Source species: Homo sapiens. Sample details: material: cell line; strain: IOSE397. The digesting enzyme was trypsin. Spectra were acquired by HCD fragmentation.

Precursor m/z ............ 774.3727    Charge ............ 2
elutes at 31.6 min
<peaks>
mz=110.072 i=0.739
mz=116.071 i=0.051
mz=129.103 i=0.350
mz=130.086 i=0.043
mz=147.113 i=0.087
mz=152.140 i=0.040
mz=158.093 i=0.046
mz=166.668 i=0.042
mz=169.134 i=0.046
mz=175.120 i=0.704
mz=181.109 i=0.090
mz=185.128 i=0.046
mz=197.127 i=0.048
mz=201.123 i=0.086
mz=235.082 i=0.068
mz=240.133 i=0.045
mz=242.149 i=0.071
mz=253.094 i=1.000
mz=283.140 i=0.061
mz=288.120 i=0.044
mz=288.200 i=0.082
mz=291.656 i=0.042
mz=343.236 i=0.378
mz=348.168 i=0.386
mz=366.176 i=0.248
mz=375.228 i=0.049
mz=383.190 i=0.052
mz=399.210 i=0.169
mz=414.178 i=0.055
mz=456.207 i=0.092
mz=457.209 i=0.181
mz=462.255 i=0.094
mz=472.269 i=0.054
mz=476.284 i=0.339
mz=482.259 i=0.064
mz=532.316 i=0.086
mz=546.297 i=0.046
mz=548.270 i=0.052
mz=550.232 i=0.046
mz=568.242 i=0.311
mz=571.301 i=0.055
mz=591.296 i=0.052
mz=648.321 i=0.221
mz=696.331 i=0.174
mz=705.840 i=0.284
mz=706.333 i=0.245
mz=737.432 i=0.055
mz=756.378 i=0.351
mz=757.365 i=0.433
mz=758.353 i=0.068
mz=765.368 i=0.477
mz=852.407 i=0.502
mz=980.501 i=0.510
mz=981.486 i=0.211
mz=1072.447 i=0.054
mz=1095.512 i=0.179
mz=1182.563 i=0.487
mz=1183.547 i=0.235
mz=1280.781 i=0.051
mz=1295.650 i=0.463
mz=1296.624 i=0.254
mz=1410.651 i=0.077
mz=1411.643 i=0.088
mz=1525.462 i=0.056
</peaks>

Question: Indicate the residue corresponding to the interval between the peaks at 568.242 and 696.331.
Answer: Measured gap 128.089 versus residue mass 128.095: a match to lysine (K).

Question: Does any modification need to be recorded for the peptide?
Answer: Negative.

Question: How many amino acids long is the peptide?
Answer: The peptide is 14 residues long.

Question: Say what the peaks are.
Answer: 175.120: y1 +R, 288.200: y2 +I, 375.228: y3 +S, 476.284: y4 +T, 765.368: y7 +SSD, 383.190: y7 2+, 852.407: y8 +S, 980.501: y9 +K, 1095.512: y10 +D, 548.270: y10 2+, 1182.563: y11 +S, 1295.650: y12 +I, 648.321: y12 2+, 1410.651: y13 +D, 705.840: y13 2+, 253.094: b2 +HD, 366.176: b3 +I, 568.242: b5 +SD, 696.331: b6 +K, 1072.447: b10, 158.093: y1-NH3, 235.082: b2-H2O, 348.168: b3-H2O, 550.232: b5-H2O, 201.123: IS internal, 110.072: immonium H, 1411.643: y13 M+1

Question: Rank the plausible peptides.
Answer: HDISDKSSSDTSIR (prob. 99%)